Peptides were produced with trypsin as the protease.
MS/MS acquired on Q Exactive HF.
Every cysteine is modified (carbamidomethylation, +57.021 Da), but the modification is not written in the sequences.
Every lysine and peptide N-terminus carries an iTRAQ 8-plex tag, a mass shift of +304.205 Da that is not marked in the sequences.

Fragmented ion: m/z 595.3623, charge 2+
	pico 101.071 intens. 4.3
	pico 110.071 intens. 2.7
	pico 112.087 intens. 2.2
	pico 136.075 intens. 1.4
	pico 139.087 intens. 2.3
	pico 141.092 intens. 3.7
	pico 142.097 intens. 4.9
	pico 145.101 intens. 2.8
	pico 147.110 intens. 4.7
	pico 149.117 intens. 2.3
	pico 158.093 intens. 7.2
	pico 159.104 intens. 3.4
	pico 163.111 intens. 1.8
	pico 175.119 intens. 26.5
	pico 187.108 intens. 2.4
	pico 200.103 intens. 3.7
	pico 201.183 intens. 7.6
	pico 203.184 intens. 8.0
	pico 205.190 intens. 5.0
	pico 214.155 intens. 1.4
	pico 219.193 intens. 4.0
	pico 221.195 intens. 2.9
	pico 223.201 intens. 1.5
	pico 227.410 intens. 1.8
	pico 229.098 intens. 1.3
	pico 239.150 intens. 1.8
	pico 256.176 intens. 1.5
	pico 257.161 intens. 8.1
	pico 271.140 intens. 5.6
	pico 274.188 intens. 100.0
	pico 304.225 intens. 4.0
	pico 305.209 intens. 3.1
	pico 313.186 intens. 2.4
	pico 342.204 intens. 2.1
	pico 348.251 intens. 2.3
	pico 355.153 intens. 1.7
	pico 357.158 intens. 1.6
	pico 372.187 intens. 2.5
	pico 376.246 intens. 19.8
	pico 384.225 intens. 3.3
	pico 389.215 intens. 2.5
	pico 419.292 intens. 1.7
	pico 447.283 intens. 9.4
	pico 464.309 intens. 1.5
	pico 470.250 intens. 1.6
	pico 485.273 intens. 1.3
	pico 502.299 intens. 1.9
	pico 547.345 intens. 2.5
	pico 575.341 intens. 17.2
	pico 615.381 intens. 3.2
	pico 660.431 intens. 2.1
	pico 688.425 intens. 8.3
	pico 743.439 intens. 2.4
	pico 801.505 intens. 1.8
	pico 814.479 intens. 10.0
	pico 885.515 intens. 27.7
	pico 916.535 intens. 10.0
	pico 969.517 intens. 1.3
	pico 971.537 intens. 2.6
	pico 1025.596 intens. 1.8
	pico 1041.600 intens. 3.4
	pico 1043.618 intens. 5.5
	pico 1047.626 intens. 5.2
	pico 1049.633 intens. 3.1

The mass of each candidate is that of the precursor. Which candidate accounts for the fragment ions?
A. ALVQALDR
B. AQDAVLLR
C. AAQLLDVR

Best fit: C
The b and y ion matches total 3 for A, 3 for B and 13 for C.

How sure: very high
Labelled peaks:
ion	m/z
y2	274.188
y1	175.119
b1	376.246
b3	575.341
y7	814.479
b6	916.535
b2	447.283
b4	688.425
y2-NH3	257.161
y1-NH3	158.093
imm. Q	101.071
internal AQ	200.103
y5	615.381
y3-NH3	372.187
a3	547.345
y3	389.215
y6	743.439
internal AQL	313.186
a1	348.251
imm. R-NH3	112.087
internal LLD	342.204
a4	660.431
y4	502.299
b5	801.505
a2	419.292
y2-H2O	256.176
y4-NH3	485.273